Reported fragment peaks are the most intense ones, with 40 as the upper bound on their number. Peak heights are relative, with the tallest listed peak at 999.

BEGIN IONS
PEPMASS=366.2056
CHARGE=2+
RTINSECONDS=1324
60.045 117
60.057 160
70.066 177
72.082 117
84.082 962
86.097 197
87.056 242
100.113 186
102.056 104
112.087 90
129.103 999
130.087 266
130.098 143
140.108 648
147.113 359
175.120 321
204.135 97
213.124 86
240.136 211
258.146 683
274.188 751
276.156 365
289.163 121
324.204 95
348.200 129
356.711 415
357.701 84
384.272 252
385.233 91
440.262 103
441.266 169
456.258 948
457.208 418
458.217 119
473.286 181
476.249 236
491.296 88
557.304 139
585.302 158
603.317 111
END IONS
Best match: AK(prop)NGTGK
Reliability: very low
Competing matches: KGAAQEK, very low
More than one peptide fits the precursor and some of the fragments.
Labelled peaks, taking the likeliest candidate:
y1 147.113
y2 204.135
y5 476.249
b6 585.302
y1-H2O 129.103
y1-NH3 130.087
a6 557.304
imm K-NH3 84.082
imm N 87.056

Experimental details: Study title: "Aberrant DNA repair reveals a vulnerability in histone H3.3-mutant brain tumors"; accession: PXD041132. Organism of origin: Homo sapiens. Protein digestion was performed with trypsin. Instrument: Q Exactive HF (fragmentation by HCD).